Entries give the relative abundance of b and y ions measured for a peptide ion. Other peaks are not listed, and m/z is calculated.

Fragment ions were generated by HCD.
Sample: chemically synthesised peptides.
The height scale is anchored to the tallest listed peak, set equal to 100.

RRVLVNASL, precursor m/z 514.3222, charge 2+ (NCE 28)
132.102 18 y1
219.134 53 y2
290.171 8 y3
312.719 12 b5++
313.210 9 b2
369.740 40 b6++
405.259 48 b7++
448.775 100 b8++

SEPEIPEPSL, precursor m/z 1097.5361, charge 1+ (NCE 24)
217.082 1 b2
219.134 1 y2
314.135 1 b3
316.187 20 y3
443.177 6 b4
445.229 1 y4
542.282 100 y5
556.261 21 b5
653.314 2 b6
655.366 4 y6
782.357 11 b7
784.409 1 y7
879.409 1 b8
881.461 26 y8
966.441 2 b9
1010.504 1 y9

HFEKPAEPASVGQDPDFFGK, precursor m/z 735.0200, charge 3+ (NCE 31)
147.113 37 y1
204.134 17 y2
285.135 29 b2
351.203 21 y3
420.206 17 b7++
468.732 13 b8++
498.271 22 y4
504.251 35 b9++
542.272 10 b4
547.767 35 b10++
597.301 18 b11++
682.828 29 y13++
710.351 100 y6
710.362 100 b6
747.349 17 y14++
747.355 17 b14++
825.378 18 y7
839.405 58 b7
853.394 19 b16++
1010.458 69 y9
1033.497 13 y19++
1109.526 15 y10
1193.595 13 b11
1196.558 14 y11

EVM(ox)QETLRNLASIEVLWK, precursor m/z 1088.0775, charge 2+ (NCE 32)
147.113 24 y1
229.118 5 b2
333.192 100 y2
446.276 40 y3
545.345 20 y4
559.269 10 b9++
615.811 10 b10++
633.255 6 b5
651.330 32 b11++
674.387 13 y5
694.846 19 b12++
751.388 7 b13++
815.909 22 b14++
865.443 6 b15++
874.503 6 y7
945.540 5 y8
1117.531 3 b9
1230.615 10 b10
1301.652 13 b11
1388.684 12 b12
1501.768 10 b13
1542.900 4 y13
1630.811 17 b14
1729.879 10 b15
1842.963 19 b16

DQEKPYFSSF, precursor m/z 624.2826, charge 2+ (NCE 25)
166.086 81 y1
244.093 49 b2
253.118 100 y2
340.150 21 y3
373.135 25 b3
454.711 10 b7++
487.219 8 y4
498.227 10 b8++
501.230 6 b4
541.743 5 b9++
566.769 2 y9++
747.335 22 y6
761.346 20 b6
875.430 17 y7
908.415 43 b7
995.447 45 b8
1004.472 36 y8
1082.479 25 b9

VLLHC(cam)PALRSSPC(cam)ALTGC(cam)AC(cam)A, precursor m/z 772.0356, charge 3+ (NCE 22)
250.086 50 y2
321.123 11 y3
463.303 2 b4
481.153 2 y4
538.175 9 y5
617.840 14 b11++
623.333 2 b5
639.223 15 y6
746.382 7 b13++
752.307 4 y7
781.900 22 b14++
823.344 2 y8
838.442 54 b15++
888.966 32 b16++
917.477 13 b17++
997.492 32 b18++
1033.011 100 b19++
1080.427 6 y10

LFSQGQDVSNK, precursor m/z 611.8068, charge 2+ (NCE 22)
147.113 3 y1
261.156 58 y2
261.160 58 b2
348.188 31 y3
348.192 31 b3
438.215 3 y8++
447.256 7 y4
476.250 6 b4
481.731 41 y9++
533.272 2 b5
555.265 19 y10++
562.283 9 y5
661.330 3 b6
690.342 6 y6
747.363 37 y7
776.357 4 b7
875.422 21 y8
875.426 21 b8
962.454 100 y9
962.458 100 b9
1076.501 2 b10
1109.522 5 y10

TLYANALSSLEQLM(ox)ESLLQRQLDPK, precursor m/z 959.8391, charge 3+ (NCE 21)
147.113 1 y1
215.139 59 b2
244.166 73 y2
359.193 2 y3
378.202 38 b3
449.239 22 b4
563.282 10 b5
634.320 25 b6
663.872 1 y11++
737.390 3 y12++
747.404 11 b7
793.932 2 y13++
834.436 7 b8
857.961 8 y14++
922.483 21 y15++
979.025 14 y16++
1022.541 42 y17++
1034.552 4 b10
1066.057 100 y18++
1122.599 78 y19++
1158.117 41 y20++
1163.594 2 b11
1215.139 61 y21++
1250.657 44 y22++
1317.676 9 b23++
1332.189 55 y23++

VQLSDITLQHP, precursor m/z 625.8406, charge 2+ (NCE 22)
116.071 2 y1
228.134 97 b2
253.130 6 y2
341.218 27 b3
381.188 5 y3
428.250 5 b4
494.272 8 y4
512.277 5 y9++
543.277 5 b5
568.309 10 b10++
576.306 14 y10++
595.320 19 y5
656.361 8 b6
708.404 8 y6
757.409 4 b7
823.431 13 y7
870.493 1 b8
910.463 52 y8
998.552 2 b9
1023.547 100 y9
1135.611 3 b10
1151.605 1 y10

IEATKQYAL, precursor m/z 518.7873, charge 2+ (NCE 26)
132.102 19 y1
203.139 13 y2
243.134 76 b2
314.171 9 b3
336.190 1 b6++
366.202 1 y3
397.724 2 y7++
415.219 4 b4
417.721 7 b7++
453.240 13 b8++
462.245 2 y8++
494.261 3 y4
543.314 2 b5
622.356 9 y5
671.372 5 b6
723.404 16 y6
794.441 100 y7
834.436 14 b7
905.473 28 b8
923.483 32 y8

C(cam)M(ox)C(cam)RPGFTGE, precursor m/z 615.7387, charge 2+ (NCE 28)
148.060 36 y1
205.082 54 y2
306.130 45 y3
308.073 32 b2
389.643 10 b6++
463.177 27 b7++
468.104 5 b3
510.219 11 y5
513.701 72 b8++
535.723 7 y9++
542.212 30 b9++
607.272 88 y6
624.205 69 b4
763.373 19 y7
778.279 10 b6
923.404 100 y8
925.348 49 b7
1026.395 20 b8
1070.439 13 y9

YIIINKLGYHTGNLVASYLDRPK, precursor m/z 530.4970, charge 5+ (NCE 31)
147.113 23 y1
200.637 7 y3++
244.166 11 y2
277.155 54 b2
314.692 15 y5++
390.239 17 b3
396.224 26 y6++
400.267 20 y3
439.740 30 y7++
475.259 49 y8++
496.605 6 b13+++
515.294 83 y4
524.793 11 y9++
597.644 10 y16+++
628.378 100 y5
666.867 12 y12++
716.052 26 y19+++
717.391 23 y13++
744.404 36 b13++
753.746 15 y20+++
791.441 53 y6
800.946 24 b14++
878.473 56 y7
949.510 49 y8